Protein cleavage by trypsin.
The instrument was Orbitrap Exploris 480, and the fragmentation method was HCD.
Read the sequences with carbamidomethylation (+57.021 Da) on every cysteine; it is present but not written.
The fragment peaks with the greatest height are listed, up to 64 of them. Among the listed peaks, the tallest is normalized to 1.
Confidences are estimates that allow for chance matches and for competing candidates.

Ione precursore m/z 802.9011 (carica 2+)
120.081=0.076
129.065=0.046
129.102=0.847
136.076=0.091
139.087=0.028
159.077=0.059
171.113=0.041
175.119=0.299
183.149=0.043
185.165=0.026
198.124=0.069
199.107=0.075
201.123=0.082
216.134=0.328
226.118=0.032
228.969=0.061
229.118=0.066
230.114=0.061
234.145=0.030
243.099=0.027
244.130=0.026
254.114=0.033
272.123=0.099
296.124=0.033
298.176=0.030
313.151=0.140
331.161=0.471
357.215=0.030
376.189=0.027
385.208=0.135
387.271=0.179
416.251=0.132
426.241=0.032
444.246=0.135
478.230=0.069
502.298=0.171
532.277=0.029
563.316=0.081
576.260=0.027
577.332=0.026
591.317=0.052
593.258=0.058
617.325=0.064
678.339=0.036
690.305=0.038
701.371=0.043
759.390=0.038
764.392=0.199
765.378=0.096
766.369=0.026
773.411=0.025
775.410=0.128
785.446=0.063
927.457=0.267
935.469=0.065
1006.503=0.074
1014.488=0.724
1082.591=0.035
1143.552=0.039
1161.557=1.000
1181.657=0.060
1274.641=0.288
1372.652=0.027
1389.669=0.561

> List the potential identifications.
{"SKDIFSYFDDLVR": 0.99}

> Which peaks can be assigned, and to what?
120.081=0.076 [imm F]
129.065=0.046 [n/a]
129.102=0.847 [n/a]
136.076=0.091 [imm Y]
139.087=0.028 [n/a]
159.077=0.059 [n/a]
171.113=0.041 [n/a]
175.119=0.299 [y1]
183.149=0.043 [n/a]
185.165=0.026 [n/a]
198.124=0.069 [b2-H2O]
199.107=0.075 [b2-NH3]
201.123=0.082 [internal-DI-CO]
216.134=0.328 [b2]
226.118=0.032 [n/a]
228.969=0.061 [n/a]
229.118=0.066 [internal-DI]
230.114=0.061 [n/a]
234.145=0.030 [n/a]
243.099=0.027 [n/a]
244.130=0.026 [internal-KD]
254.114=0.033 [n/a]
272.123=0.099 [n/a]
296.124=0.033 [n/a]
298.176=0.030 [n/a]
313.151=0.140 [b3-H2O]
331.161=0.471 [b3]
357.215=0.030 [internal-KDI]
376.189=0.027 [internal-DIF]
385.208=0.135 [n/a]
387.271=0.179 [y3]
416.251=0.132 [a4]
426.241=0.032 [n/a]
444.246=0.135 [b4]
478.230=0.069 [n/a]
502.298=0.171 [y4]
532.277=0.029 [n/a]
563.316=0.081 [a5]
576.260=0.027 [n/a]
577.332=0.026 [n/a]
591.317=0.052 [b5]
593.258=0.058 [n/a]
617.325=0.064 [y5]
678.339=0.036 [b6]
690.305=0.038 [n/a]
701.371=0.043 [n/a]
759.390=0.038 [y12 2+]
764.392=0.199 [y6]
765.378=0.096 [n/a]
766.369=0.026 [n/a]
773.411=0.025 [n/a]
775.410=0.128 [n/a]
785.446=0.063 [n/a]
927.457=0.267 [y7]
935.469=0.065 [n/a]
1006.503=0.074 [n/a]
1014.488=0.724 [y8]
1082.591=0.035 [n/a]
1143.552=0.039 [y9-H2O]
1161.557=1.000 [y9]
1181.657=0.060 [n/a]
1274.641=0.288 [y10]
1372.652=0.027 [y11-NH3]
1389.669=0.561 [y11]

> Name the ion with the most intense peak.
For m/z 1161.557, the assignment is y9: the last 9 residues (FSYFDDLVR), charge 1+.

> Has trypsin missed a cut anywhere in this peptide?
1 (after K2).

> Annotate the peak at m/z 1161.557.
The m/z 1161.557 peak is y9, meaning the last 9 residues (FSYFDDLVR), charge 1+.

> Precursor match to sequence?
By calculation the m/z is 802.9014, which means an error of -0.4 ppm.